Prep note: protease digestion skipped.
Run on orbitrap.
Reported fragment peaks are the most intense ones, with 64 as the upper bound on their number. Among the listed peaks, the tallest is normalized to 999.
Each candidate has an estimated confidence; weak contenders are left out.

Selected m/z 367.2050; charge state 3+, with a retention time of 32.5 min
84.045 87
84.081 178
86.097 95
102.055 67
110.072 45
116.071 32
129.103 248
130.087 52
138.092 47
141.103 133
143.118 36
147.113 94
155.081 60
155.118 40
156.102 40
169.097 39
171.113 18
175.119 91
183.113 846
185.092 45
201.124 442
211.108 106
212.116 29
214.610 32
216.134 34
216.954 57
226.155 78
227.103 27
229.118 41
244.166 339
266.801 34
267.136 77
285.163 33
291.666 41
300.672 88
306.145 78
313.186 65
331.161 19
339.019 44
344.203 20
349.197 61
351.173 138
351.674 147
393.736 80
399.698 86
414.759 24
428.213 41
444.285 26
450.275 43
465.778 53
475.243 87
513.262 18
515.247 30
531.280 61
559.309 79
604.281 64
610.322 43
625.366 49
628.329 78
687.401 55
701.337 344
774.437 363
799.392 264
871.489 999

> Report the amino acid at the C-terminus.
Lysine (K).

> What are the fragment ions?
y1 +K	147.113
y2 +P	244.166
y4 +SL	444.285
y5 +D	559.309
y6 +K	687.401
y6(2+)	344.203
y7 +S	774.437
y8 +P	871.489
b2 +EV	229.118
y1-18	129.103
y1-17	130.087
y2-18	226.155
b2-18	211.108
a1	102.055
a2	201.124
internal PSK	313.186
internal SKD	331.161
internal PSKD	428.213
internal PSKDS	515.247
internal PSKDSL	628.329
imm. E-18	84.045
imm. K-17	84.081
imm. L/I	86.097

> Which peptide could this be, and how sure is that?
EVPSKDSLPK [99%]

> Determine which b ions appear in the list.
b2.

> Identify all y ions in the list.
y1, y2, y4, y5, y6, y7 and y8.

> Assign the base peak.
You are looking at y8 at m/z 871.489, which corresponds to the last 8 residues (PSKDSLPK), charge 1+.